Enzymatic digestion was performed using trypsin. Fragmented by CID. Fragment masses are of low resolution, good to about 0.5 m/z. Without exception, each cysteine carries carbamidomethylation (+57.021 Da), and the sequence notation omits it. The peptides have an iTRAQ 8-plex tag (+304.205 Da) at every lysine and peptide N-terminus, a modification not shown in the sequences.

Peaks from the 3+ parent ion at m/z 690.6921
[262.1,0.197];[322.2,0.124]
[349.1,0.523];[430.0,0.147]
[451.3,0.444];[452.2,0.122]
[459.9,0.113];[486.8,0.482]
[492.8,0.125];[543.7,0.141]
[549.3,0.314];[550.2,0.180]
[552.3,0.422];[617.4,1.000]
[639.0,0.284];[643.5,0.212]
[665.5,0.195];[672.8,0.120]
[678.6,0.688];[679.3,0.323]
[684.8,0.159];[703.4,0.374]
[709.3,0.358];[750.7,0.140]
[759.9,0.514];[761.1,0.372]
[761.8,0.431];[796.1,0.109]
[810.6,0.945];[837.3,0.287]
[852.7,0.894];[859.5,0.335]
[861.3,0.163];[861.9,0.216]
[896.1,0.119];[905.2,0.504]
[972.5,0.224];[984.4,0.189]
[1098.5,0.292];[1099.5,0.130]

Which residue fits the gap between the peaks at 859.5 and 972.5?
Gap: 113.0 | Match: leucine or isoleucine (L/I) | Residue mass: 113.1

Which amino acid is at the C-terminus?
R = arginine.

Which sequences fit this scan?
PQITDINFQCSLSSR, confident, 99%

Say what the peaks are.
y2 at 262.1, b3^2 at 322.2, y3 at 349.1, y8^2 at 492.8, b7^2 at 543.7, y5 at 549.3, b8^2 at 617.4, b3 at 643.5, prec-18^3 at 684.8, y6 at 709.3, b11-18^2 at 796.1, y7 at 837.3, b12-18^2 at 852.7, b5 at 859.5, b12^2 at 861.9, b13-18^2 at 896.1, b13^2 at 905.2, b6 at 972.5, y8 at 984.4, y9 at 1098.5, y9 iso1 at 1099.5

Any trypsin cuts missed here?
It has none.

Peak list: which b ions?
b3, b5, b6, b7, b8, b12 and b13.

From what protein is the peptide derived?
Elongation factor 3A (YEF3, P16521), residues 682 to 696.

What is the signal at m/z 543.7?
m/z: 543.7 | Ion: b7^2 | Description: the first 7 residues (PQITDIN), charge 2+